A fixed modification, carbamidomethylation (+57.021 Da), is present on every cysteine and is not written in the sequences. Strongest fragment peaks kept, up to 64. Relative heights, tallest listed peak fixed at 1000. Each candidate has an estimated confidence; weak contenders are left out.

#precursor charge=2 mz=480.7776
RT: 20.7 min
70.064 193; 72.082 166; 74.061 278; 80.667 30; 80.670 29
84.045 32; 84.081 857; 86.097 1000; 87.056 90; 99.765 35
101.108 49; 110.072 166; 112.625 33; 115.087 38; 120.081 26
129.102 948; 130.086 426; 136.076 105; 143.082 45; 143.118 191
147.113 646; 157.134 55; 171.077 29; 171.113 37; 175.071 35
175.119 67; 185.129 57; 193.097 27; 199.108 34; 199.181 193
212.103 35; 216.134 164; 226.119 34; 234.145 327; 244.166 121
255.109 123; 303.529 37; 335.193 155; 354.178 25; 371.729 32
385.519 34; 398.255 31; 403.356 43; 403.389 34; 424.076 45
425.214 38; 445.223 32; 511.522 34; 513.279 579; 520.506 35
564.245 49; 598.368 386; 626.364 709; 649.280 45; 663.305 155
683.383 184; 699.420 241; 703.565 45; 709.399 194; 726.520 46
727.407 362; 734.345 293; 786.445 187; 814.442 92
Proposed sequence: DRVAAITSK
Est. probability: 0.95
Chemical formula: C40H73N13O14 | Theoretical neutral mass: 959.5400 Da | Intensity explained: 77% | Cleavages seen: 4 of 8 | Measured neutral mass: 959.541 Da | Residues the ladder does not order: D1-A5
Peak assignments: 72.082 (imm. V), 74.061 (imm. T), 84.081 (imm. K-NH3), 86.097 (imm. L/I), 101.108 (imm. K), 115.087 (int. AA-CO), 129.102 (y1-H2O), 130.086 (y1-NH3), 143.082 (int. AA), 143.118 (int. VA-CO), 147.113 (y1), 157.134 (int. AI-CO), 171.113 (int. VA), 185.129 (int. AI), 216.134 (y2-H2O), 234.145 (y2), 255.109 (b2-NH3), 335.193 (y3), 354.178 (b3-NH3), 398.255 (int. RVAA), 425.214 (b4-NH3), 513.279 (b5), 598.368 (a6), 626.364 (b6), 699.420 (a7), 709.399 (b7-H2O), 727.407 (b7), 786.445 (a8), 814.442 (b8)

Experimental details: The sample derives from Schistosoma mansoni. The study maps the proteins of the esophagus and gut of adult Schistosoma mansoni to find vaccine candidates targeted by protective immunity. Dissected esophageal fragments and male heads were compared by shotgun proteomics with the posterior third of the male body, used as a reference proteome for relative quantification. Sample details: material: esophageal fragment; time: adult, 45 days after mouse infection. The enzyme used for digestion was trypsin.